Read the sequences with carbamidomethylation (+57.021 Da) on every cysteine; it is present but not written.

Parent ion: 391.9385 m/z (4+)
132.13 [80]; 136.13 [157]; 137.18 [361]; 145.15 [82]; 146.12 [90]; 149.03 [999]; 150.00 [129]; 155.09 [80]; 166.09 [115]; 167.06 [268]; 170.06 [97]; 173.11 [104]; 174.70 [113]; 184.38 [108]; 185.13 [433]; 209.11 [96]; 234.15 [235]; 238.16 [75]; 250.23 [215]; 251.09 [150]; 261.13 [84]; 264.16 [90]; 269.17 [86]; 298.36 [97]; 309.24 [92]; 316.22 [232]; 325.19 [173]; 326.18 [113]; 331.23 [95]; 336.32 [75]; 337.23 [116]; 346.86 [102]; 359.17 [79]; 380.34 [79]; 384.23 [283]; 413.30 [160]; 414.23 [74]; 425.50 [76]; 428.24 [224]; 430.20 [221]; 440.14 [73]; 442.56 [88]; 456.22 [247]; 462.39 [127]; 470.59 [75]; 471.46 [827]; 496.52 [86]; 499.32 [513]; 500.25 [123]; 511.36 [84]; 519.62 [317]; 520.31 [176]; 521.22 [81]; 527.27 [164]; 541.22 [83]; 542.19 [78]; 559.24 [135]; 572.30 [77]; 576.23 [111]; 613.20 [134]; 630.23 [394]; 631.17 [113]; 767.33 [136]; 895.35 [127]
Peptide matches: {"K[Label:13C(6)15N(2)]TANDM[Oxidation]IHAENMR[Label:13C(6)15N(4)]": "99%"}
Modifications: a heavy SILAC label on K1, oxidation on M6 and a heavy SILAC label on R13 | Theoretical neutral mass: 1563.7253 Da | Residues whose order the peaks leave open: K1-T2, N4-I7
Interpreted peaks: y1 = 185.13, y2 = 316.22, y3 = 430.20, y4 = 559.24, y5 = 630.23, y6 = 767.33, y6++ = 384.23, b2 = 238.16, b3 = 309.24, b3++ = 155.09, b9+++ = 336.32, y1-H2O = 167.06, y4-H2O = 541.22, y5 isotope = 631.17

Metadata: The sample originates from Homo sapiens. The instrument used was Orbitrap Fusion. Fragment masses are of low resolution, good to about 0.5 m/z.